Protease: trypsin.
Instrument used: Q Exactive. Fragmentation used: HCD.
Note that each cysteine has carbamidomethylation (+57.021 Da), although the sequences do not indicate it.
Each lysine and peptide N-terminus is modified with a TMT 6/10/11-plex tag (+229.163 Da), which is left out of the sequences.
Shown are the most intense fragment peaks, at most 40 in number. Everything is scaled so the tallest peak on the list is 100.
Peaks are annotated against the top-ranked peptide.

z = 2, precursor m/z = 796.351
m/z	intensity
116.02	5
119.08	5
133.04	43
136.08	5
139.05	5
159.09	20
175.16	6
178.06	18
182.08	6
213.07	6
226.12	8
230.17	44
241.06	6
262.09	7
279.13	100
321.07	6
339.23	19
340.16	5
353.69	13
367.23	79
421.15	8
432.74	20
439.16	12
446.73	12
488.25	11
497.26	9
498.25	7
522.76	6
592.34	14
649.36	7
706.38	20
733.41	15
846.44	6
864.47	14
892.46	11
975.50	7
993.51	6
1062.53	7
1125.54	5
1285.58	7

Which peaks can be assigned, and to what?
182.08 is y(1) | 279.13 is y(2) | 439.16 is y(3) | 367.23 is b(1) | 592.34 is b(3) | 649.36 is b(4) | 706.38 is b(5) | 353.69 is b(5)^2 | 892.46 is b(6) | 446.73 is b(6)^2 | 993.51 is b(7) | 497.26 is b(7)^2 | 421.15 is y(3)-H2O | 975.50 is b(7)-H2O | 488.25 is b(7)-H2O^2 | 339.23 is a(1) | 864.47 is a(6) | 226.12 is int. PQ | 262.09 is int. TC | 321.07 is int. CC | 340.16 is int. PQGG | 133.04 is C(cam) immonium | 136.08 is Y immonium | 159.09 is W immonium | 230.17 is tag ion

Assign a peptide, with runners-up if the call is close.
HPQGGWTCCPY
Posterior probability: 0.99

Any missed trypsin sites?
No site was missed.

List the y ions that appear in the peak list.
y1, y2 and y3.

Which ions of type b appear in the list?
b1, b3, b4, b5, b6 and b7.

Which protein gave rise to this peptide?
Progranulin (LOC109196647, C7E2T9), residues 139 to 149; it is shared, with other genes numbering 2.